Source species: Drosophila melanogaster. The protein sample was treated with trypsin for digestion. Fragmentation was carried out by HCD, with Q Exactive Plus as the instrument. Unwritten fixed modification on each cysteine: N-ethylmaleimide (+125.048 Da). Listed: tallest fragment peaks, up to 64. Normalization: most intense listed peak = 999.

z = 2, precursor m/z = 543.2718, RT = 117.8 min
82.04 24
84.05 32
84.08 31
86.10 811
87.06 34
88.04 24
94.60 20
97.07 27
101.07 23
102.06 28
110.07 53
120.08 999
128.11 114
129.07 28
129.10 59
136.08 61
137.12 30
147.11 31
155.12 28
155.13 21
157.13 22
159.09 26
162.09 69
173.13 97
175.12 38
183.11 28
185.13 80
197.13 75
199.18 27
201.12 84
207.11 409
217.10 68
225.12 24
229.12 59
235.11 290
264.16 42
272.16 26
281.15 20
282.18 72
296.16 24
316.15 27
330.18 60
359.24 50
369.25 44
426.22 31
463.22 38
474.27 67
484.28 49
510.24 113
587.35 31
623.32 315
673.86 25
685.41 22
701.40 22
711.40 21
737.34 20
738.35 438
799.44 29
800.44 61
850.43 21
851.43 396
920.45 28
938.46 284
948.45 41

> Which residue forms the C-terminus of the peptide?
That is arginine (R).

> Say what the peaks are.
86.10 imm(L/I), 88.04 imm(D), 120.08 imm(F), 173.13 internal SL-CO, 183.11 internal SL-H2O, 185.13 y1, 201.12 internal SL, 207.11 a2, 217.10 b2-H2O, 229.12 internal LD, 235.11 b2, 282.18 y2, 316.15 internal SLD, 330.18 b3-H2O, 426.22 y6++, 463.22 b4, 510.24 y3, 623.32 y4, 738.35 y5, 851.43 y6, 920.45 y7-H2O, 938.46 y7

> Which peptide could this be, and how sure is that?
FSLDLCPR(+10.01)
Estimated probability: 99%
Runners-up: none